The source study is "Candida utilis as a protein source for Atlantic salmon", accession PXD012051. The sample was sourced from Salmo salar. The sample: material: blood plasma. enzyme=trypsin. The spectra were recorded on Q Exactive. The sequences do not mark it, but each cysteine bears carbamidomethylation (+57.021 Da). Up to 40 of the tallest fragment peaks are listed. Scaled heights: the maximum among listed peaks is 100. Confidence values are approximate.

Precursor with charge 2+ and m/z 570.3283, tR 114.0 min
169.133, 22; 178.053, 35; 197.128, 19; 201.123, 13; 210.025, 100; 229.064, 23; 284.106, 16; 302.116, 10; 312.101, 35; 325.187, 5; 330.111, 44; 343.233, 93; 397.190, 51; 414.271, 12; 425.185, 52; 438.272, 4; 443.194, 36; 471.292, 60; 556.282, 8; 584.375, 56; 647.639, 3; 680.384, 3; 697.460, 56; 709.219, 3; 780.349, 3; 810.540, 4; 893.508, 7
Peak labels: {"343.233": "y3 +PVK", "414.271": "y4 +A", "471.292": "y5 +G", "584.375": "y6 +L", "697.460": "y7 +L", "810.540": "y8 +I", "229.064": "b2 +MN(-17.03)", "330.111": "b3 +T", "443.194": "b4 +I", "556.282": "b5 +L", "312.101": "b3-H2O", "425.185": "b4-H2O", "302.116": "a3", "169.133": "internal PV-CO", "197.128": "internal PV", "325.187": "internal GAPV"}
Sequence: MN(-17.03)TILLGAPVK
Estimated probability: 0.70
Next best: other 0.30
Observed mass: 1138.642 Da